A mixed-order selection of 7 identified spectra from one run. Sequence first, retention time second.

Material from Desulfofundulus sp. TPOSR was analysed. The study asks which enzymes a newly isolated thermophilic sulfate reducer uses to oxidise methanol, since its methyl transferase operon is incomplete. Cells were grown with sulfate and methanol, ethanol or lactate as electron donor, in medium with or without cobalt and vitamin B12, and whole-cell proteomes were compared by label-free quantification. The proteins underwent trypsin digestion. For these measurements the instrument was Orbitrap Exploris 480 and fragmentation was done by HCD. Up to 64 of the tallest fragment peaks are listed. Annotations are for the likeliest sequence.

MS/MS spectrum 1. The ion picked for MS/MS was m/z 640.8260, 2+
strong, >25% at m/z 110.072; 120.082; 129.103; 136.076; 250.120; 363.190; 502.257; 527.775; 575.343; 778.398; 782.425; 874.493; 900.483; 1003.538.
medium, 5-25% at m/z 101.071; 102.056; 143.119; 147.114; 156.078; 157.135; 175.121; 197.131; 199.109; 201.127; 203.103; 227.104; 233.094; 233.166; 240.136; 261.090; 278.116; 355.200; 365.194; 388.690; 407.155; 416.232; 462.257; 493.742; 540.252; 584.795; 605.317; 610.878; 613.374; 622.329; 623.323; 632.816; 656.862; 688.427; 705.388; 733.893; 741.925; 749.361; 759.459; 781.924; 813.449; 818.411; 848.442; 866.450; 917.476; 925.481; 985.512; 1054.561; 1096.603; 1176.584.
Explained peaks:
147.114  y1 +K
363.190  y3 +SE
462.257  y4 +V
575.343  y5 +L
688.427  y6 +I
759.459  y7 +A
874.493  y8 +D
1003.538  y9 +E
278.116  b2 +NY
407.155  b3 +E
129.103  y1-H2O
261.090  b2-NH3
250.120  a2
102.056  E immonium
136.076  Y immonium
Peptide call: NYEDAILVSEK (prob. 0.99)
RT (min): 25.1

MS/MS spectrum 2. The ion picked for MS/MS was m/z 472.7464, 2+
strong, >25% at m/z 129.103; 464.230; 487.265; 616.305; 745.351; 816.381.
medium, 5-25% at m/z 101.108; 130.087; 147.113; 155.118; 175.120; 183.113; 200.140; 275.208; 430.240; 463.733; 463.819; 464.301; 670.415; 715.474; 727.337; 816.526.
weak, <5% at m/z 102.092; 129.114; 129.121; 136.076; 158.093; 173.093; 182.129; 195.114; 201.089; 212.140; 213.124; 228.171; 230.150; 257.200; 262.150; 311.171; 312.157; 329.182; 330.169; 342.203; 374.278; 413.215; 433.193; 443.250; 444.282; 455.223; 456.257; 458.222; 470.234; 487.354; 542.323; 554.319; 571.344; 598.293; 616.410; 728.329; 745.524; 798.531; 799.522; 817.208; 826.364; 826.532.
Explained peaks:
175.120  y1 +R
262.150  y2 +S
430.240  y4 +PA
487.265  y5 +G
616.305  y6 +E
745.351  y7 +E
816.381  y8 +A
200.140  b2 +KA
329.182  b3 +E
458.222  b4 +E
158.093  y1-NH3
413.215  y4-NH3
470.234  y5-NH3
598.293  y6-H2O
727.337  y7-H2O
728.329  y7-NH3
182.129  b2-H2O
183.113  b2-NH3
311.171  b3-H2O
312.157  b3-NH3
101.108  a1
463.733  p-H2O²⁺
464.230  p-NH3²⁺
173.093  int AE-CO
201.089  int AE
129.114  R immonium
Peptide call: KAEEGPASR (prob. 0.99)
RT (min): 7.0

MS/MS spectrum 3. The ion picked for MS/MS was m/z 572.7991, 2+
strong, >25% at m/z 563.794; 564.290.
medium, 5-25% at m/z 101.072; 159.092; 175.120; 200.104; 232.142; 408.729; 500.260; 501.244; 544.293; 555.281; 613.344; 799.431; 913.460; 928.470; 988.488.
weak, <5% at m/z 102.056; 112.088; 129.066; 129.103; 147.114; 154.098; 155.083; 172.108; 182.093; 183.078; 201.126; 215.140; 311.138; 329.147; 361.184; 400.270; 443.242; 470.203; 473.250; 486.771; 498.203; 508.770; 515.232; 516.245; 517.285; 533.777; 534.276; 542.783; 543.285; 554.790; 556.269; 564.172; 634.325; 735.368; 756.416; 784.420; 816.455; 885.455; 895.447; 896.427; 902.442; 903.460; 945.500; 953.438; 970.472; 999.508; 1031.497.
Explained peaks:
175.120  y1 +R
232.142  y2 +G
361.184  y3 +E
517.285  y4 +R
816.455  y6 +WI
408.729  y6²⁺
945.500  y7 +E
473.250  y7²⁺
508.770  y8²⁺ +A
200.104  b2 +QA
329.147  b3 +E
515.232  b4 +W
784.420  b6 +IR
913.460  b7 +E
970.472  b8 +G
500.260  y4-NH3
613.344  y5-NH3
799.431  y6-NH3
928.470  y7-NH3
999.508  y8-NH3
182.093  b2-H2O
183.078  b2-NH3
311.138  b3-H2O
498.203  b4-NH3
895.447  b7-H2O
896.427  b7-NH3
101.072  a1
172.108  a2
756.416  a6
563.794  p-H2O²⁺
564.290  p-NH3²⁺
102.056  E immonium
112.088  R-NH3 immonium
159.092  W immonium
Peptide call: QAEWIREGR (prob. 0.99)
RT (min): 14.3

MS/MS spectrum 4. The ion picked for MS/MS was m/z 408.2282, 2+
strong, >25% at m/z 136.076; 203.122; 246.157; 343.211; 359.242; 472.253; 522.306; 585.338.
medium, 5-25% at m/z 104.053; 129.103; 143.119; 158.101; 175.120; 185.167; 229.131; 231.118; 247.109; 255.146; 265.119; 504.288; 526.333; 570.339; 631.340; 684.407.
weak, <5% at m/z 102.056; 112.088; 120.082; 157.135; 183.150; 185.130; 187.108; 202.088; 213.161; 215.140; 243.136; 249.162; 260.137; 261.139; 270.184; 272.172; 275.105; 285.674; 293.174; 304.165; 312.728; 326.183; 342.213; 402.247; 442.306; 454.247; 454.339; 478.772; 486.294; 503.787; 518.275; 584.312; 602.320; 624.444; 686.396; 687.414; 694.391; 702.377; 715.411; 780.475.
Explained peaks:
175.120  y1 +R
272.172  y2 +P
343.211  y3 +A
472.253  y4 +E
585.338  y5 +I
293.174  y5²⁺
684.407  y6 +V
231.118  b2 +MV
255.146  y2-NH3
454.247  y4-H2O
203.122  a2
185.167  int VI-CO
213.161  int VI
215.140  int IE-CO
243.136  int IE
102.056  E immonium
104.053  M immonium
112.088  R-NH3 immonium
Peptide call: MVIEAPR (prob. 0.99)
RT (min): 16.7

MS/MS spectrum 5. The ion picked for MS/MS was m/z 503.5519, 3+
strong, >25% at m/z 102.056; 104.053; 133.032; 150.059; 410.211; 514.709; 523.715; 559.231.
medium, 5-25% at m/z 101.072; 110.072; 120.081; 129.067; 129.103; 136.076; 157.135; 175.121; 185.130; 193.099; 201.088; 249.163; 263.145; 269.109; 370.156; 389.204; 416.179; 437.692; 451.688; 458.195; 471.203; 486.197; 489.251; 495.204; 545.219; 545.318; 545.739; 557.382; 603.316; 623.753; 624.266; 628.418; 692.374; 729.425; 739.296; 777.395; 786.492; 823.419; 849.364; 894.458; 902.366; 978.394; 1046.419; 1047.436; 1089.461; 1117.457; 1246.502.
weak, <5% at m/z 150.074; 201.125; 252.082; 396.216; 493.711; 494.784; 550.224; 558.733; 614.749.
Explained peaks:
150.059  y1 +M
263.145  y2 +I
269.109  b2 +MH
416.179  b3 +F
739.296  b6 +AHD
370.156  b6²⁺
902.366  b7 +Y
451.688  b7²⁺
495.204  b8²⁺ +S
1046.419  b9 +G
523.715  b9²⁺
1117.457  b10 +A
559.231  b10²⁺
1246.502  b11 +E
623.753  b11²⁺
486.197  b8-H2O²⁺
514.709  b9-H2O²⁺
550.224  b10-H2O²⁺
614.749  b11-H2O²⁺
1089.461  a10
101.072  int GA-CO
129.067  int GA
201.088  int AE
471.203  int FAHD
102.056  E immonium
104.053  M immonium
110.072  H immonium
120.081  F immonium
136.076  Y immonium
Peptide call: MHFAHDYSGAEIM (prob. 0.99)
RT (min): 24.5

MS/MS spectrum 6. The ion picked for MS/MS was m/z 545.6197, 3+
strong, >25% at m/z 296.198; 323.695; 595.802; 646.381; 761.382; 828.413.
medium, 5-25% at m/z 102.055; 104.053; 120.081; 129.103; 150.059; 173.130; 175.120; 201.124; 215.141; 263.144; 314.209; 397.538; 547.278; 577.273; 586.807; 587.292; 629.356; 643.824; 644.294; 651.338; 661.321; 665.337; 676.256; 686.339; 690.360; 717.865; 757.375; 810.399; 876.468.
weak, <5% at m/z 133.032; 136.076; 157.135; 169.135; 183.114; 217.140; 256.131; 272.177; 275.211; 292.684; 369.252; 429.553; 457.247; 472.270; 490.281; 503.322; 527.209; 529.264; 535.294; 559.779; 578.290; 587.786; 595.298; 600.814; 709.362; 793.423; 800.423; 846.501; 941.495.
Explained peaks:
175.120  y1 +R
646.381  y5
323.695  y5²⁺
547.278  y10²⁺
595.802  y11²⁺ +P
661.321  y12²⁺ +M
717.865  y13²⁺ +L
761.382  y14²⁺ +S
201.124  b2 +IS
314.209  b3 +L
629.356  y5-NH3
587.292  y11-NH3²⁺
183.114  b2-H2O
296.198  b3-H2O
173.130  a2
256.131  int PGT
472.270  int PAFR
104.053  M immonium
120.081  F immonium
Peptide call: ISLMPGTSSDPAFRR (prob. 0.99)
RT (min): 24.7

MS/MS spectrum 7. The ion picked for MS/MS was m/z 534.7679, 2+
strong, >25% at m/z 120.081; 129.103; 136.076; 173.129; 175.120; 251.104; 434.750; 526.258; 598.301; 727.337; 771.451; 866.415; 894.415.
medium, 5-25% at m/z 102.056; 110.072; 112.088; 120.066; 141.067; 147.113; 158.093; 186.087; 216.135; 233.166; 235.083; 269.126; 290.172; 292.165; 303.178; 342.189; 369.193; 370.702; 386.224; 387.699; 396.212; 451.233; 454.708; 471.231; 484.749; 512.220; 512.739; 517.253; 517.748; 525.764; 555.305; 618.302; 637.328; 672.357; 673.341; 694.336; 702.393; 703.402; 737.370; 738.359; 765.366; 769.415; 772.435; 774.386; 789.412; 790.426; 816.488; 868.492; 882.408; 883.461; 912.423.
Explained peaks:
175.120  y1 +R
451.233  y3 +FE
598.301  y4 +F
727.337  y5 +E
186.087  b2 +AN
342.189  b3 +R
471.231  b4 +E
618.302  b5 +F
765.366  b6 +F
894.415  b7 +E
866.415  y6-NH3
158.093  a2
737.370  a6
525.764  p-H2O²⁺
526.258  p-NH3²⁺
102.056  E immonium
112.088  R-NH3 immonium
120.081  F immonium
Peptide call: ANREFFER (prob. 0.99)
RT (min): 15.0